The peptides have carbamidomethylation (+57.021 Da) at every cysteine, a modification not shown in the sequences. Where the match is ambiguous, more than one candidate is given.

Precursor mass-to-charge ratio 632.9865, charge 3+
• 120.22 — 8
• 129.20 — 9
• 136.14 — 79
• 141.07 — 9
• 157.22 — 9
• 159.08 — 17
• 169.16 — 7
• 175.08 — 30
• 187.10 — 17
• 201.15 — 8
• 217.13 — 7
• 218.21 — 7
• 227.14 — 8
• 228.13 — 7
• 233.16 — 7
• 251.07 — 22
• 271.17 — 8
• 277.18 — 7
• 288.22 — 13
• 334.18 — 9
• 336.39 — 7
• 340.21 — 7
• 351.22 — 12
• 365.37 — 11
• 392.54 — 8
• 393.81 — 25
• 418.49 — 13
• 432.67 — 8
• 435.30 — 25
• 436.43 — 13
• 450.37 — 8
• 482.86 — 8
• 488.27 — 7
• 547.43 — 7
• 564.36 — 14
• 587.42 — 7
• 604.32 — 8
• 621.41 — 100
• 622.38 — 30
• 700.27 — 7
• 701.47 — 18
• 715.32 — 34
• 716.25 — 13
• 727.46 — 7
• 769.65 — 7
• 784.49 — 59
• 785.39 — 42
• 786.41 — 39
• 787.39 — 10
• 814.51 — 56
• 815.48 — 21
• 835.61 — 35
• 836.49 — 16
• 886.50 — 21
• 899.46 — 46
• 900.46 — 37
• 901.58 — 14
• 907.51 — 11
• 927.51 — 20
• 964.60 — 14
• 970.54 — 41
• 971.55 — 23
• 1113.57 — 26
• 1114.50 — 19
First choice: GGITDRDVLADYGEFLR - 99%
Modified residues: none; Theoretical neutral mass: 1895.9377 Da; Precursor error: -0.0 ppm; Bonds covered: 12 of 16; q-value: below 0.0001; Source protein: Phosphomannomutase/phosphoglucomutase (MSMEG_1834, A0QTG6); Residues: 149-165; Protein's organism: Mycolicibacterium smegmatis; Neutral mass: 1895.938 Da
Peak labels: y5+ at 621.41 | imm(Y) at 136.14 | y6+ at 784.49 | b8+ at 814.51 | y7+ at 899.46 | y8+ at 970.54 | y14++ at 835.61 | b7+ at 715.32 | y5+ isotope at 622.38 | y1+ at 175.08 | b11+ at 1113.57 | y3+ at 435.30 | y8+ isotope at 971.55 | b8+ isotope at 815.48 | b9+ at 927.51 | b11+ isotope at 1114.50 | y4+ at 564.36 | b7+ isotope at 716.25 | y2+ at 288.22 | y1-H2O+ at 157.22 | y7++ at 450.37 | y2-NH3+ at 271.17 | y5-NH3+ at 604.32 | imm(F) at 120.22 | y12++ at 727.46

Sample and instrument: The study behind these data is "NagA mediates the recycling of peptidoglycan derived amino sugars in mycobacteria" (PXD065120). This sample is of Mycolicibacterium smegmatis origin. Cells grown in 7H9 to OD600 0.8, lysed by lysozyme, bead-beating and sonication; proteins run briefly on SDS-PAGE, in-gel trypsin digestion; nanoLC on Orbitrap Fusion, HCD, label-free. Conditions of this sample: material: whole cells; medium: Middlebrook 7H9; time: mid-exponential phase (OD600 0.8); genotype: wild type. Protein digestion was performed with trypsin. The instrument used was Orbitrap Fusion. Fragment m/z values are accurate only to about 0.5.